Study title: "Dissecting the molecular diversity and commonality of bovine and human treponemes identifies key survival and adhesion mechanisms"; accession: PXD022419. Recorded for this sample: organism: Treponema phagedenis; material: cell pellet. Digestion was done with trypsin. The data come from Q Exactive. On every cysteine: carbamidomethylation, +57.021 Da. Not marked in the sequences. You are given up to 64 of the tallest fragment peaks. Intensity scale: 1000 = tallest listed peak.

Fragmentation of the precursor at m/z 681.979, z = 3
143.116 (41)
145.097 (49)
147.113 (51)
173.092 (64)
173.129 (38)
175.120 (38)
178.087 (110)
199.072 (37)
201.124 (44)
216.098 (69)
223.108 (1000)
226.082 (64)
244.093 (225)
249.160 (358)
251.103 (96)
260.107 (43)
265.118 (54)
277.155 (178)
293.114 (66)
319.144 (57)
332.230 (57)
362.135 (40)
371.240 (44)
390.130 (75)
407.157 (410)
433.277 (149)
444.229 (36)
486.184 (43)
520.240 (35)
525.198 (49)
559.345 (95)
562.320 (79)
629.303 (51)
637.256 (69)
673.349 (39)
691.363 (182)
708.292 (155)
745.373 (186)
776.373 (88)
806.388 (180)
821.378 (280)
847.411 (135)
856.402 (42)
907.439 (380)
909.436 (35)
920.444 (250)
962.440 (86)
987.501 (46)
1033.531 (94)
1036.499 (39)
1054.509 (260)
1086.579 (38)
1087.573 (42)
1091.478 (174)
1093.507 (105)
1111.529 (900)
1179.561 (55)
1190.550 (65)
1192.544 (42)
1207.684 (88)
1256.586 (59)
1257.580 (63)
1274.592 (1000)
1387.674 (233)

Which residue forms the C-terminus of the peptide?
K, lysine.

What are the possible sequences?
SYNEYIYGFTDEETGKK 0.99

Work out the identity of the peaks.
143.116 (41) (unassigned)
145.097 (49) (unassigned)
147.113 (51) (y1)
173.092 (64) (unassigned)
173.129 (38) (unassigned)
175.120 (38) (unassigned)
178.087 (110) (unassigned)
199.072 (37) (unassigned)
201.124 (44) (unassigned)
216.098 (69) (internal NE-CO)
223.108 (1000) (a2)
226.082 (64) (internal NE-H2O)
244.093 (225) (internal NE)
249.160 (358) (internal YI-CO)
251.103 (96) (b2)
260.107 (43) (unassigned)
265.118 (54) (internal EY-CO)
277.155 (178) (internal YI)
293.114 (66) (internal EY)
319.144 (57) (unassigned)
332.230 (57) (y3)
362.135 (40) (unassigned)
371.240 (44) (unassigned)
390.130 (75) (unassigned)
407.157 (410) (internal YNE)
433.277 (149) (y4)
444.229 (36) (unassigned)
486.184 (43) (unassigned)
520.240 (35) (internal NEYI)
525.198 (49) (unassigned)
559.345 (95) (unassigned)
562.320 (79) (y5)
629.303 (51) (unassigned)
637.256 (69) (unassigned)
673.349 (39) (y6-H2O)
691.363 (182) (y6)
708.292 (155) (unassigned)
745.373 (186) (unassigned)
776.373 (88) (unassigned)
806.388 (180) (y7)
821.378 (280) (unassigned)
847.411 (135) (unassigned)
856.402 (42) (unassigned)
907.439 (380) (y8)
909.436 (35) (unassigned)
920.444 (250) (unassigned)
962.440 (86) (unassigned)
987.501 (46) (unassigned)
1033.531 (94) (unassigned)
1036.499 (39) (y9-H2O)
1054.509 (260) (y9)
1086.579 (38) (unassigned)
1087.573 (42) (unassigned)
1091.478 (174) (unassigned)
1093.507 (105) (unassigned)
1111.529 (900) (y10)
1179.561 (55) (unassigned)
1190.550 (65) (unassigned)
1192.544 (42) (unassigned)
1207.684 (88) (unassigned)
1256.586 (59) (y11-H2O)
1257.580 (63) (y11-H2O M+1)
1274.592 (1000) (y11)
1387.674 (233) (y12)
Likely co-fragmented peptide: AGMALVIAACCAR, charge 2, m/z 682.34; its peaks: y1 175.120, b3 260.107, b5 444.229, y5 637.256, y6 708.292, y7 821.378, y8 920.444, y9 1033.531